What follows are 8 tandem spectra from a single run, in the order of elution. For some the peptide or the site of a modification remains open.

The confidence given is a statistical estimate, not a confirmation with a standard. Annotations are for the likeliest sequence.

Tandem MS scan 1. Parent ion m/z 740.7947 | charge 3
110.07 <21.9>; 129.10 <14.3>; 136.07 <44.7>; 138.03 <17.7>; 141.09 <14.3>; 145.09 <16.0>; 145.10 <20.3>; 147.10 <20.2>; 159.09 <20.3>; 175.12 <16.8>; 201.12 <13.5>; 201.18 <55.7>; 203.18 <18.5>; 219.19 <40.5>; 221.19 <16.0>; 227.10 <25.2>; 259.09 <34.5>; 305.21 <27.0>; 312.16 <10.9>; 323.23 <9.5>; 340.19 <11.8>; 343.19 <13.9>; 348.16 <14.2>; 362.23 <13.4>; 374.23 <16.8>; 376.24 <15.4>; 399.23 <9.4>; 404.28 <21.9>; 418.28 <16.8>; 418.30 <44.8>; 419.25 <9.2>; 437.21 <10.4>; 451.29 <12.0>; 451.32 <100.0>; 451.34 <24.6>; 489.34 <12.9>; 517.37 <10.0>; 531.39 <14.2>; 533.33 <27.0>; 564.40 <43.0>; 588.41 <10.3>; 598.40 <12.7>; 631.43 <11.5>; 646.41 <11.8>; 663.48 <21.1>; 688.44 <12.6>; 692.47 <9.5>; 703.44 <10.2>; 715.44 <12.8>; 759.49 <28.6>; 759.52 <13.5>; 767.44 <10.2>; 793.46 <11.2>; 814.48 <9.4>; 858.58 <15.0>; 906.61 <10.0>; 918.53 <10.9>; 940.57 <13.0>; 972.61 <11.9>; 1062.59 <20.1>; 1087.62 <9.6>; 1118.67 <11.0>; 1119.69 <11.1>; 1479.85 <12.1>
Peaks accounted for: 451.32 y1+ +K(itraq8), 564.40 y2+ +I, 663.48 y3+ +V, 418.30 b1+ +(itraq8)-L, 533.33 b2+ +D, 646.41 b3+ +I, 759.49 b4+ +L, 972.61 b6+ +VN, 1087.62 b7+ +N(deam)
Call: (itraq8)-LDILVNN(deam)AGVSGVVIK(itraq8) - 90% / (itraq8)-LDILVNNAGVSGVVIK(itraq8) picked at isotope +1 - 5%
Mods: an iTRAQ 8-plex tag on the N-terminus, deamidation on N7 and an iTRAQ 8-plex tag on K16 | Mass error: +12.3 ppm | Source protein: (+)-neomenthol dehydrogenase (Ahy_A02g009446, A0A445EH43)

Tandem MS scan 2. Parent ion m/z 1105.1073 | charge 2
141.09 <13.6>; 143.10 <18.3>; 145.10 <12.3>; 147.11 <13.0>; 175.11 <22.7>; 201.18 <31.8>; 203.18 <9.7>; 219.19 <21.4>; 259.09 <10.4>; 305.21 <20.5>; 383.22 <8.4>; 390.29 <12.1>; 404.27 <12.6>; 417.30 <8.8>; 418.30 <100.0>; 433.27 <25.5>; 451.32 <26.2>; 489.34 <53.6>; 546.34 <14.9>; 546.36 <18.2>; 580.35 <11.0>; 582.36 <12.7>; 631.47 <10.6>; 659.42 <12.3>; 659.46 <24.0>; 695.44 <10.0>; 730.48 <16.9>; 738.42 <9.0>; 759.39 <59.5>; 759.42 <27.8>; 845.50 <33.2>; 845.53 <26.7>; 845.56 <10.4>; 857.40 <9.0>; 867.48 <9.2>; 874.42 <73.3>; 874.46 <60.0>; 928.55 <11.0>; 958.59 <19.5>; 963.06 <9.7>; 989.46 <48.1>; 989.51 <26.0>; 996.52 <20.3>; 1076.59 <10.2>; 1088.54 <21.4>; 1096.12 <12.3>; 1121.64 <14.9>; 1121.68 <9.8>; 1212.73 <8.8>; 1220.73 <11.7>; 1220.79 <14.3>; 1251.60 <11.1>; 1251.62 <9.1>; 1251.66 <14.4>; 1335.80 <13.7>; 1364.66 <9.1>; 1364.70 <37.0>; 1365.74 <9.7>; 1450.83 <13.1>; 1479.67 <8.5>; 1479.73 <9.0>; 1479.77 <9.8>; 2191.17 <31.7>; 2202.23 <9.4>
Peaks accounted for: 383.22 y3+ +AHR, 759.39 y7+, 874.42 y8+ +D, 989.46 y9+ +N(deam), 1251.60 y11+ +YV, 1364.66 y12+ +L, 1479.67 y13+ +D, 418.30 b1+ +(itraq8)-L, 489.34 b2+ +A, 546.36 b3+ +G, 730.48 b5+ +LA, 845.50 b6+ +D, 958.59 b7+ +L, 1121.64 b8+ +Y, 1220.73 b9+ +V, 857.40 y8-NH3+, 305.21 intact tag
Call: (itraq8)-LAGLADLYVN(deam)DAFGTAHR - 99%
Mods: an iTRAQ 8-plex tag on the N-terminus and deamidation on N10 | Mass error: +23.5 ppm

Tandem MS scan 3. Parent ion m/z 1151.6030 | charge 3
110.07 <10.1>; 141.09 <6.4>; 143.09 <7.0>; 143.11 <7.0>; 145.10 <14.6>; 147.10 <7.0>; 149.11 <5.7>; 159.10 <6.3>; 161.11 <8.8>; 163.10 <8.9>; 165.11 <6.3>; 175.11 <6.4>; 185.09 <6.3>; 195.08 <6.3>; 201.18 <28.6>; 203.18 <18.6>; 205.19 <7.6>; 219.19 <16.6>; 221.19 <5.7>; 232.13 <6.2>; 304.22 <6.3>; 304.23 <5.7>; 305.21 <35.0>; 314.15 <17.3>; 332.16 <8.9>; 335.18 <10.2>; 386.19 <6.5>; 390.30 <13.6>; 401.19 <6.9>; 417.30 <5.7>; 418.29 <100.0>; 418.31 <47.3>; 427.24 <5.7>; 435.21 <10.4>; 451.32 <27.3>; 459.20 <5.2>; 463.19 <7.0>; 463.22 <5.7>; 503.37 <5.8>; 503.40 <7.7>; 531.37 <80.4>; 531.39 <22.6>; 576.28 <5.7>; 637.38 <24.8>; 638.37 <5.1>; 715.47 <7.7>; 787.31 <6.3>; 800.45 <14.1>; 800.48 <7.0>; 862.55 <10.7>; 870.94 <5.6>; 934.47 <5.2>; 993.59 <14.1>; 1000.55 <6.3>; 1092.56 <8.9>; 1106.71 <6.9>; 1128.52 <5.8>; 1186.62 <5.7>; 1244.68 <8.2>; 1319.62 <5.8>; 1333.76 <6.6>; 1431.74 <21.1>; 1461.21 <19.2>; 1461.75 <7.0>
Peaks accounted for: 451.32 y1+ +K(itraq8), 637.38 y3+ +GE, 800.45 y4+ +Y, 1000.55 y6+ +SI, 1186.62 y8+ +GE, 418.29 b1+ +(itraq8)-I, 531.37 b2+ +I, 715.47 b4+ +PS, 993.59 b6+ +FM, 390.30 a1+, 314.15 internal PSF-H2O, 332.16 internal PSF, 576.28 internal PSFMI, 305.21 intact tag
Call: (itraq8)-IIPSFMIQGGDFTHGNGMGGESIYGEK(itraq8) picked at isotope +2 - 50% / (itraq8)-IIPSFMIQGGDFTHGN(deam)GMGGESIYGEK(itraq8) picked at isotope +1 - 40%
Source protein: Peptidyl-prolyl cis-trans isomerase (Ahy_A01g004413, A0A445EW07)

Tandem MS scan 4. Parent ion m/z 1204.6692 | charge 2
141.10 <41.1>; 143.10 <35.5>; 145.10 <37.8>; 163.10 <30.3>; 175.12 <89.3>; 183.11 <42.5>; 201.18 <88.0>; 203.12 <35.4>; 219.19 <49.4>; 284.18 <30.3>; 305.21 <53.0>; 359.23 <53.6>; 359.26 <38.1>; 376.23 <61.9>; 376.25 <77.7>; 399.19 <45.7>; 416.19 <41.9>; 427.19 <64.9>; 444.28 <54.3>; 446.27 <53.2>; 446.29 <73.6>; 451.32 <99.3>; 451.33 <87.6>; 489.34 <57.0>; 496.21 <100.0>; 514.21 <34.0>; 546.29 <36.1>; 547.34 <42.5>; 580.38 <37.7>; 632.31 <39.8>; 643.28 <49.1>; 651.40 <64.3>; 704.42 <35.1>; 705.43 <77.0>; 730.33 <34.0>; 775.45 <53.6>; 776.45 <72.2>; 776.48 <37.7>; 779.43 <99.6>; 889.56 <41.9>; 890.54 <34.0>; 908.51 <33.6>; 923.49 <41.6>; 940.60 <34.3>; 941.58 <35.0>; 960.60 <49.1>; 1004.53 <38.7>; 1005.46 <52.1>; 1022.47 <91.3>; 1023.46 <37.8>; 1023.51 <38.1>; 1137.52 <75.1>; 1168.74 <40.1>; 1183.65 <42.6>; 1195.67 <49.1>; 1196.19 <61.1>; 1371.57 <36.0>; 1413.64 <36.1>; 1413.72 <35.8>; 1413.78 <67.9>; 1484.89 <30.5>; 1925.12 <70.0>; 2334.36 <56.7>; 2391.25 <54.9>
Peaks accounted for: 175.12 y1+ +R, 359.23 y3+ +AL, 1022.47 y9+, 704.42 b4+, 775.45 b5+ +A, 1005.46 y9-NH3+, 305.21 intact tag, 776.45 b5+ 13C
Call: (itraq8)-ALTNAIGNLNVQDAYADALR picked at isotope +1 - 30%

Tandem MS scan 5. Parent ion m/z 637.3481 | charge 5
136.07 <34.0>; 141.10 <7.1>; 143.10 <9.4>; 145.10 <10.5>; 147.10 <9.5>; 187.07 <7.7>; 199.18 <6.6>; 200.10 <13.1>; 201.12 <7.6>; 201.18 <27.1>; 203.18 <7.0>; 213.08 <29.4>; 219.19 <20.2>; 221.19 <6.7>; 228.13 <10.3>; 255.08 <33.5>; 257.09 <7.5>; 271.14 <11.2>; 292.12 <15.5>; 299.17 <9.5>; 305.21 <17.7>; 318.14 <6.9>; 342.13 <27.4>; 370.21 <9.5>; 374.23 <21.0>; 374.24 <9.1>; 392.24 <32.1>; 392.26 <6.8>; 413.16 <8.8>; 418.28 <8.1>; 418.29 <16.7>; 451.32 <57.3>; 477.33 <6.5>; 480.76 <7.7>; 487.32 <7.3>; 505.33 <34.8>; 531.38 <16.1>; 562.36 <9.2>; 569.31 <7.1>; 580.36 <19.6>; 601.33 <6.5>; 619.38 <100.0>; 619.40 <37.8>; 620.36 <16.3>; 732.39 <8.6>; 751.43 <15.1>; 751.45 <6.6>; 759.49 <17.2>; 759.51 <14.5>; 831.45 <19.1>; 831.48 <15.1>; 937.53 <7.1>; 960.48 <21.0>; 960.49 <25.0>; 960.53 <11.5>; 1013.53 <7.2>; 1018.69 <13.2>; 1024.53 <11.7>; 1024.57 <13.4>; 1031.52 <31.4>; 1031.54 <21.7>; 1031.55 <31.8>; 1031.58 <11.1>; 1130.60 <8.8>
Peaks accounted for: 451.32 y1+ +K(itraq8), 751.43 y4+ +GDQ, 1024.53 y7+ +SGE, 569.31 y8++ +L, 392.24 b1+ +(itraq8)-S, 505.33 b2+ +I, 619.38 b3+ +N, 831.45 b5+ +PD, 960.49 b6+ +E, 1031.54 b7+ +A, 1130.60 b8+ +V, 562.36 y2-NH3+, 487.32 b2-H2O+, 1013.53 b7-H2O+, 477.33 a2+, 271.14 internal QAA, 299.17 internal AVQ, 342.13 internal PDE, 370.21 internal AAVQ
Call: (itraq8)-SINPDEAVAYGAAVQAAILSGEGDQK(itraq8) - 45% / (itraq8)-SINPDEAVAYGAAVQAAILSGEGNEK(itraq8) - 45%

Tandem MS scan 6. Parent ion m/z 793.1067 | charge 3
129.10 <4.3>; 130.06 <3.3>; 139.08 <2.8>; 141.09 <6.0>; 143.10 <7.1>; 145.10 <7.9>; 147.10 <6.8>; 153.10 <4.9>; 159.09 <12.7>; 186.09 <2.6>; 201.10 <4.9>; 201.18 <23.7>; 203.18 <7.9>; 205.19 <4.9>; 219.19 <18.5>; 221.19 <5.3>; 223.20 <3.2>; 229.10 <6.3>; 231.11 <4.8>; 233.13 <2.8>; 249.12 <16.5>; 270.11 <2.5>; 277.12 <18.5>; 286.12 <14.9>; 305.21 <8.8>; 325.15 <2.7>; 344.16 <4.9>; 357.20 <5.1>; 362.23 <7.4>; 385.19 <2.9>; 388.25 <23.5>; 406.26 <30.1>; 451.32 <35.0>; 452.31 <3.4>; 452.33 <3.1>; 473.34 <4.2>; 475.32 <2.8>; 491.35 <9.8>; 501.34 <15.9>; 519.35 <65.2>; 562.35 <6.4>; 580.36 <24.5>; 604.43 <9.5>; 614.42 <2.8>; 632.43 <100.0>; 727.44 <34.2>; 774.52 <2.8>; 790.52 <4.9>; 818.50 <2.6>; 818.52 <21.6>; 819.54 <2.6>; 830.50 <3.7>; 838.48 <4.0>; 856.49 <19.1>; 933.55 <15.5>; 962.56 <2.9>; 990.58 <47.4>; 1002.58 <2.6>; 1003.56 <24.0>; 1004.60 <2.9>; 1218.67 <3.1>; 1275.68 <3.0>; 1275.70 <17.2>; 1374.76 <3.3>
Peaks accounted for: 451.32 y1+ +K(itraq8), 580.36 y2+ +E, 727.44 y3+ +F, 856.49 y4+ +E, 1003.56 y5+ +F, 406.26 b1+ +(itraq8)-T, 519.35 b2+ +I, 632.43 b3+ +I, 818.50 b4+ +W, 933.55 b5+ +N(deam), 990.58 b6+ +G, 1218.67 b8+ +PM, 1275.68 b9+ +G, 1374.76 b10+ +V, 562.35 y2-H2O+, 838.48 y4-H2O+, 501.34 b2-H2O+, 614.42 b3-H2O+, 491.35 a2+, 604.43 a3+, 790.52 a4+, 962.56 a6+, 270.11 internal N(deam)GP, 286.12 internal GPM, 385.19 internal PMGV
Call: (itraq8)-TIIWN(deam)GPMGVFEFEK(itraq8) - 99%
Mods: an iTRAQ 8-plex tag on the N-terminus, deamidation on N5 and an iTRAQ 8-plex tag on K15 | Mass error: +14.0 ppm

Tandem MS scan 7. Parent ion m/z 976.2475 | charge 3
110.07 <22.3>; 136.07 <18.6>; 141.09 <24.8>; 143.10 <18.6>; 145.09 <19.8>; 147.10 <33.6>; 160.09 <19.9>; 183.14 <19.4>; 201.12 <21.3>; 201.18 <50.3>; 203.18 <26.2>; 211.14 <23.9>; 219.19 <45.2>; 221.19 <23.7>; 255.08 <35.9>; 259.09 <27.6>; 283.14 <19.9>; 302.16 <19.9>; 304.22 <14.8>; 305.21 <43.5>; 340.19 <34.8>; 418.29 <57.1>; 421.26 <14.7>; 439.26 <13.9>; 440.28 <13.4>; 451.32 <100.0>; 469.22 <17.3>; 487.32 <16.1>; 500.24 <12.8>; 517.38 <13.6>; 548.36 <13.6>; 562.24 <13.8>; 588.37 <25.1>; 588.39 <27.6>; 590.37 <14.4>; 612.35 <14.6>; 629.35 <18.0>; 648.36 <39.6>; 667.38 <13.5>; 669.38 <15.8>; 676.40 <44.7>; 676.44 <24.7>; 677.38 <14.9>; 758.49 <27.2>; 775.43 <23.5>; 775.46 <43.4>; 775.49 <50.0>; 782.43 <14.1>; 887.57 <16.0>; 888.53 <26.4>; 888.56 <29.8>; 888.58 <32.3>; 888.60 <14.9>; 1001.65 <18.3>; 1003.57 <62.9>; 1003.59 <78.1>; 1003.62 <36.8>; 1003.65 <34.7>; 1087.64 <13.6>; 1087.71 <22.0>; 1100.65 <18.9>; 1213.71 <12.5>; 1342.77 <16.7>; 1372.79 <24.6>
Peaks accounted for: 451.32 y1+ +K(itraq8), 588.39 y2+ +H, 758.49 y4+ +GL, 1087.64 y7+ +SLE, 1372.79 y10+ +N(deam)GI, 676.40 b4+, 775.46 b5+ +V, 888.56 b6+ +I, 1003.57 b7+ +D, 1100.65 b8+ +P, 1213.71 b9+ +I, 1342.77 b10+ +E, 487.32 b2-H2O+, 340.19 internal PIE, 667.38 internal PIEVIN(deam)
Call: (itraq8)-SLGNVIDPIEVIN(deam)GISLEGLHK(itraq8) - 85% / (itraq8)-SLGNVIDPIEVINGISLEGLHK(itraq8) picked at isotope +1 - 5%
Mods: an iTRAQ 8-plex tag on the N-terminus, deamidation on N13 and an iTRAQ 8-plex tag on K22 | Mass error: +19.5 ppm

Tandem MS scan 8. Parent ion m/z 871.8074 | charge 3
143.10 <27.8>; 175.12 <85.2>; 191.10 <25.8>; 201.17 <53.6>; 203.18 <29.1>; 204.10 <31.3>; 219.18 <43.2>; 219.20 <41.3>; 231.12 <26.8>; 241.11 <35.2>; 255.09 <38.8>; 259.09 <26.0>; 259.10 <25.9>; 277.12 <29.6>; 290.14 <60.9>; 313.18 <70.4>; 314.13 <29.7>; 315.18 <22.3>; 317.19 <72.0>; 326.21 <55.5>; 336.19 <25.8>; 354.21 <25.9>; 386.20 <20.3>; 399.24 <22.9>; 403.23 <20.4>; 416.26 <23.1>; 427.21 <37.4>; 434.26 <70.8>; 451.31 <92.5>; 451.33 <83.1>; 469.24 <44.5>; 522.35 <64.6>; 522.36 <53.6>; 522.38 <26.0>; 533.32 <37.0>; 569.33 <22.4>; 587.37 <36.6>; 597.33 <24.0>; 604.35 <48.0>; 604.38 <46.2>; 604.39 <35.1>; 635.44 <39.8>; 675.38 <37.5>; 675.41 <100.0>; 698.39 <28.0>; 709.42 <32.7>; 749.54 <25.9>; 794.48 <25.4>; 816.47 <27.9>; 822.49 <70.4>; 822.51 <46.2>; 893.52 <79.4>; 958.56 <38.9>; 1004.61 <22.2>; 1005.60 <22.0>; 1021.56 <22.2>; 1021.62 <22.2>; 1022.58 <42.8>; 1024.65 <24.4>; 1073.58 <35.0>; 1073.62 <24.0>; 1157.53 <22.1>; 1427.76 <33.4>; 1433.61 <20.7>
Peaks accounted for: 175.12 y1+ +R, 290.14 y2+ +N(deam), 403.23 y3+ +L, 816.47 y7+, 434.26 b1+ +(itraq8)-E, 533.32 b2+ +V, 604.35 b3+ +A, 893.52 b6+ +AFA, 1021.56 b7+ +Q, 386.20 y3-NH3+, 698.39 y6-NH3+
Call: (itraq8)-EVAAFAQFGSDLDAATQALLN(deam)R - 50%

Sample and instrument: Origin (species): Arachis hypogaea. Sample conditions: run type: fraction series; material: shell; extract: high-pH reversed-phase peptide fraction; itraq channels: mixed treatment conditions. The sample was digested using trypsin. Data acquired on TripleTOF 5600.